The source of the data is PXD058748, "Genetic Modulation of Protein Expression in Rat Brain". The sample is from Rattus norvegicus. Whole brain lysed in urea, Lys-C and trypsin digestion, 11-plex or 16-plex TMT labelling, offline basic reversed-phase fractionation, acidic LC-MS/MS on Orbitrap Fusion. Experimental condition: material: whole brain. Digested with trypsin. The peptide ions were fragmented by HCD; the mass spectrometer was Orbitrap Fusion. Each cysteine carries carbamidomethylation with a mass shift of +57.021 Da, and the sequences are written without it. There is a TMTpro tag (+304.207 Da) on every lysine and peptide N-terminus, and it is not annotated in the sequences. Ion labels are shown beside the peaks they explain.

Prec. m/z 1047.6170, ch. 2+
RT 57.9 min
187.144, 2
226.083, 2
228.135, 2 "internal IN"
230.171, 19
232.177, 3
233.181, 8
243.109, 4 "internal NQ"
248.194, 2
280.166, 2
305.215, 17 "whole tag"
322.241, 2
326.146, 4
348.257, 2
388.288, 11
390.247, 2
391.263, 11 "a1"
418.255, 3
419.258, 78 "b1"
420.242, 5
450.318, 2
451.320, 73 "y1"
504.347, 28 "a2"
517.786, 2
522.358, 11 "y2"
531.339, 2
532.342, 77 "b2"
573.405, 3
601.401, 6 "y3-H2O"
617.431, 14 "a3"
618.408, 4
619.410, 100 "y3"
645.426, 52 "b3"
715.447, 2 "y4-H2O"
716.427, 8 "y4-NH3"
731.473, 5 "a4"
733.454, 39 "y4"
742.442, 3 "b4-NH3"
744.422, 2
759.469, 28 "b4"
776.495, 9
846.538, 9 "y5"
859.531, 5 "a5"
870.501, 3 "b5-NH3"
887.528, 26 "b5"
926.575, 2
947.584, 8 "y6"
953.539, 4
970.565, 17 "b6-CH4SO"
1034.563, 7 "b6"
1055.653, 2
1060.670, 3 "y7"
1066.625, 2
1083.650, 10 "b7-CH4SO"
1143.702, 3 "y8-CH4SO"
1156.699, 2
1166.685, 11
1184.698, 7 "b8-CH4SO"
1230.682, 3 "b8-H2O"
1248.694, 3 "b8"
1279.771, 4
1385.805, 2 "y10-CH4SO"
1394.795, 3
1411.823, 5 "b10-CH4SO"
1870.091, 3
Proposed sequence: NLINQM[Oxidation]LTINPAK
How sure: firm
Formula: C80[13C]14H162N20[15N]4O26S
Calculated mass: 2093.2164 Da
Matched intensity: 84%